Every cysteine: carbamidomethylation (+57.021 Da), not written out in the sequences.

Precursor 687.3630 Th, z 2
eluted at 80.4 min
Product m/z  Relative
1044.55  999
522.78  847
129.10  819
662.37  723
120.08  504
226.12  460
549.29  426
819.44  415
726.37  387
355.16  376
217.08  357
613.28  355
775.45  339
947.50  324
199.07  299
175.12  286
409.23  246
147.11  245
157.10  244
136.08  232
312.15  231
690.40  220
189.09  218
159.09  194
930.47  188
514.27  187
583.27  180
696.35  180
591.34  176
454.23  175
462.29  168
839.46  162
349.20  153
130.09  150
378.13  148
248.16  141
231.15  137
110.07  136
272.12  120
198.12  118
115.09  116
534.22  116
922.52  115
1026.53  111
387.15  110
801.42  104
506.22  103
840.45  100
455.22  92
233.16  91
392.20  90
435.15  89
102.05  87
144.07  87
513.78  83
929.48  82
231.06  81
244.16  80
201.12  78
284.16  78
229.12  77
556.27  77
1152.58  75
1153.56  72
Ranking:
  DTLPQEVELTTK	almost certain
Theoretical neutral mass: 1372.7086 Da
Share of listed intensity explained: 51%
Stretches of unproven order: D1-T2
Ions assigned: y_9 at 1044.55, y_9 2+ at 522.78, y_1-H2O at 129.10, y_7 at 819.44, internal PQE at 355.16, b_2 at 217.08, y_8 at 947.50, b_2-H2O at 199.07, y_1 at 147.11, b_3-H2O at 312.15, y_6 at 690.40, a_2 at 189.09, y_8-NH3 at 930.47, y_9-NH3 2+ at 514.27, internal PQEVE at 583.27, internal PQEVEL at 696.35, y_5 at 591.34, internal PQEV at 454.23, y_4 at 462.29, y_3 at 349.20, y_1-NH3 at 130.09, y_2 at 248.16, y_9-H2O at 1026.53, immonium E at 102.05, y_9-H2O 2+ at 513.78, y_8-H2O at 929.48
Another precursor seems to contribute: GVDDFIIGM[Oxidation]PHR, 2+, precursor 686.84. Ions: b_2 at 157.10, y_1 at 175.12, b_3 at 272.12, b_4 at 387.15, y_3 at 409.23, b_5 at 534.22, y_4 at 556.27, y_5 at 613.28, y_6 at 726.37

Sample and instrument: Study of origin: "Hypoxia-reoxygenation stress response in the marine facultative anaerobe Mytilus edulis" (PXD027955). organism=Mytilus edulis. Recorded for this sample: material: digestive gland mitochondria; extract: phosphoprotein enrichment; treatment: normoxic control. The enzyme used for digestion was trypsin. MS/MS acquired on Q Exactive.